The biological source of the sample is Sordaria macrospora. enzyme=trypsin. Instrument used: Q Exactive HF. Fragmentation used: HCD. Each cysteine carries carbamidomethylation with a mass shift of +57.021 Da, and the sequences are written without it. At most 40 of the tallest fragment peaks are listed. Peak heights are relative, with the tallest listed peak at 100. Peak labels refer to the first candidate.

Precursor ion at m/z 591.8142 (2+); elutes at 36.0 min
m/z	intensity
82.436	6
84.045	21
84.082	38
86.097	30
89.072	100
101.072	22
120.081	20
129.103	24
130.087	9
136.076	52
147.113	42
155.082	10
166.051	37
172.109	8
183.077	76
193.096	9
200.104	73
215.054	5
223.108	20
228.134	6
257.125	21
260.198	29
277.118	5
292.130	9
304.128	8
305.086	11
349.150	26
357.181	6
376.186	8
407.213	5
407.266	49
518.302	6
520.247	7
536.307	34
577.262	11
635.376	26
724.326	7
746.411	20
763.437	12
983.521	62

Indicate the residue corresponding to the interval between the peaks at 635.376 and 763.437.
Subtraction gives 128.061, which matches the residue mass of glutamine (Q) (128.059).

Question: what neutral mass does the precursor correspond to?
Taking the proton mass 1.00728 off the m/z and then multiplying by 2 gives 1181.614 Da.

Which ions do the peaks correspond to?
147.113 y1 | 260.198 y2 | 407.266 y3 | 536.307 y4 | 635.376 y5 | 763.437 y6 | 983.521 y8 | 200.104 b2 | 257.125 b3 | 129.103 y1-H2O | 130.087 y1-NH3 | 518.302 y4-H2O | 746.411 y6-NH3 | 183.077 b2-NH3 | 172.109 a2 | 228.134 int QV | 277.118 int EF | 292.130 int YQ | 349.150 int QGY | 376.186 int VEF | 84.045 Imm-E-H2O | 84.082 Imm-K-NH3 | 86.097 Imm-L/I | 101.072 Imm-Q | 120.081 Imm-F | 136.076 Imm-Y

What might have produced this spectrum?
AQGYQVEFLK
ID confidence: firm, 99%

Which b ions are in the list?
b2 and b3.